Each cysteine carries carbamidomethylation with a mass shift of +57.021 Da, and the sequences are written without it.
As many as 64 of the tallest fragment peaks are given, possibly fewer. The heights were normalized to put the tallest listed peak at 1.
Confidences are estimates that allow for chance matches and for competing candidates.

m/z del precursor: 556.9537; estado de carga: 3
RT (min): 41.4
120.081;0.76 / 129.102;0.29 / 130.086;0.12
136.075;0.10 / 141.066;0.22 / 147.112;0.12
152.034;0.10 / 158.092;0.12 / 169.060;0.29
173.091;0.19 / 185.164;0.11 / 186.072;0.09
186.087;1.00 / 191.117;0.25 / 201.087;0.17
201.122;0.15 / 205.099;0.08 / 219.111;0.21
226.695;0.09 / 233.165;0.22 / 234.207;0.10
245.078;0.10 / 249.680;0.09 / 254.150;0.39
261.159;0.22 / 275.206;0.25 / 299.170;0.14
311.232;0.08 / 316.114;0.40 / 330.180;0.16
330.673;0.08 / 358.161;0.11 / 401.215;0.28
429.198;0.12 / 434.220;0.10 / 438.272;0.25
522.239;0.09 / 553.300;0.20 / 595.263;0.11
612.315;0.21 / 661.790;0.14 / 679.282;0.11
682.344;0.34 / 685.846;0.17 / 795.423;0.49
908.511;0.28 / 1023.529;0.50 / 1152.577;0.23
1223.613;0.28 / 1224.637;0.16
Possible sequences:
1. ANLFAEDLLEDYKK, 99%
Modified residues: none; Error: -0.8 ppm; Share of listed intensity explained: 75%; Cleavages seen: 12 of 13; Order taken from the database: A1-N2
Fragment assignments:
ion	m/z
y1	147.112
y2	275.206
y3	438.272
y4	553.300
y5	682.344
y6	795.423
y7	908.511
y8	1023.529
y9	1152.577
y10	1223.613
y10++	612.315
y11++	685.846
b2	186.087
b3	299.170
y1-H2O	129.102
y1-NH3	130.086
b2-NH3	169.060
a2	158.092
internal AE-CO	173.091
internal FA-CO	191.117
internal AE	201.087
internal FA	219.111
internal LF-CO	233.165
internal ED	245.078
internal LF	261.159
internal AED	316.114
internal EDL	358.161
internal AEDL	429.198
F immonium	120.081
Y immonium	136.075

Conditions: Proteolytic enzyme: trypsin. Acquisition: HCD on Q Exactive HF.